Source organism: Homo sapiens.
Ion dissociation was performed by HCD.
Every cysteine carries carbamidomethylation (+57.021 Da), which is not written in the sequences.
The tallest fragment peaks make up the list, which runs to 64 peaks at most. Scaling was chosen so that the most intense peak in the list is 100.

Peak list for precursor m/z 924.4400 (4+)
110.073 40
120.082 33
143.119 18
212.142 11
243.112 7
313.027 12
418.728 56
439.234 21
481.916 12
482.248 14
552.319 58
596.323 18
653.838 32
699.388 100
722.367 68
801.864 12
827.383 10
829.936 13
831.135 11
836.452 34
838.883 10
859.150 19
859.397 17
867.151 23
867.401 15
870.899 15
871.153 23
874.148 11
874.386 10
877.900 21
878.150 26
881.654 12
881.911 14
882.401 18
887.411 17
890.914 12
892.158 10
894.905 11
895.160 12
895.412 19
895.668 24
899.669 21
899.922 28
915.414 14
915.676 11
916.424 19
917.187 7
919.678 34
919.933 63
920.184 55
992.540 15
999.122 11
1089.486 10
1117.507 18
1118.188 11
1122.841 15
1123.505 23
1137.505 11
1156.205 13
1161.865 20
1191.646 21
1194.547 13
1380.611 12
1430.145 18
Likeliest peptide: LPWSCSVEDVQNFLSDCTIHDGAAGVHFIYTR (0.90)
Mods: only the fixed ones; Theoretical neutral mass: 3693.6981 Da; Precursor error: +8.9 ppm; Intensity explained: 50%; Order not fixed by the main ion series: P2-I19, G22-A24, Y30-R32
Matched peaks:
110.07: Imm-H
120.08: Imm-F
243.11: int. QN
418.73: y6²⁺
439.23: y3
481.92: y13³⁺
482.25: y13³⁺ isotope
552.32: y4
596.32: y11²⁺
653.84: y12²⁺
699.39: y5
722.37: y13²⁺
836.45: y6
919.93: p-H2O⁴⁺
920.18: p-NH3⁴⁺
992.54: y8
1191.65: y11
1194.55: y31³⁺
1380.61: b25²⁺
1430.15: b26²⁺